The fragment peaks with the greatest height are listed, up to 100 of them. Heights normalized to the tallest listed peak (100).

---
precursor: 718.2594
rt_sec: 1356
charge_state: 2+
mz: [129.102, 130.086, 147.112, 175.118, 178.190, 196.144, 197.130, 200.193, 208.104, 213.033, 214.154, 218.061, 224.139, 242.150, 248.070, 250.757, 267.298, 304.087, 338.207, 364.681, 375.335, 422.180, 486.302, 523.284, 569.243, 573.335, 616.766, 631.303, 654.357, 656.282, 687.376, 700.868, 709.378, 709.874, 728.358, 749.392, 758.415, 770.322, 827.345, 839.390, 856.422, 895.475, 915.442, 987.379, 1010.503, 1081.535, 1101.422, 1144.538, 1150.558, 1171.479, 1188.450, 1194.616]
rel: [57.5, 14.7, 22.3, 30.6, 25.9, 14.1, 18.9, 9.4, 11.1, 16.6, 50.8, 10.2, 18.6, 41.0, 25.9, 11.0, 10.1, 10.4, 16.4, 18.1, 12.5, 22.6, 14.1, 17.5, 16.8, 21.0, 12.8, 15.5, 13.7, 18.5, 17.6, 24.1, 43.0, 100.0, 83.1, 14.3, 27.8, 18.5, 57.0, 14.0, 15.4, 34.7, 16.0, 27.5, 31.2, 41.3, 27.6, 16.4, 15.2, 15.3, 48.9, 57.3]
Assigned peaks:
- 827.345: y7
- 1188.450: y10
- 175.118: y1
- 1101.422: y9
- 987.379: y8
- 248.070: b2
- 422.180: y3
- 770.322: y6
- 656.282: y5
- 569.243: y4
Best candidate: SC[Carbamidomethyl]SNC[Carbamidomethyl]GNSFC[Carbamidomethyl]SR (0.99)
Mods: carbamidomethylation on C2, carbamidomethylation on C5 and carbamidomethylation on C10
Theoretical neutral mass: 1434.5075 Da
Intensity explained: 22%
Bonds covered: 9 of 11
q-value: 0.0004
Protein match: Protrudin (ZFYVE27, Q5T4F4)
Taxon: Homo sapiens

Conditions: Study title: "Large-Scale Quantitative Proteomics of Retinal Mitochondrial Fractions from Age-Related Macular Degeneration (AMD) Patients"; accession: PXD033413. Source organism: Homo sapiens. Conditions of this sample: material: retinal pigment epithelium, organelle-enriched fraction; clinical group: early AMD (Minnesota Grading System stage 2). Digestion protease: trypsin. The experiment used Orbitrap Fusion Lumos as its mass spectrometer.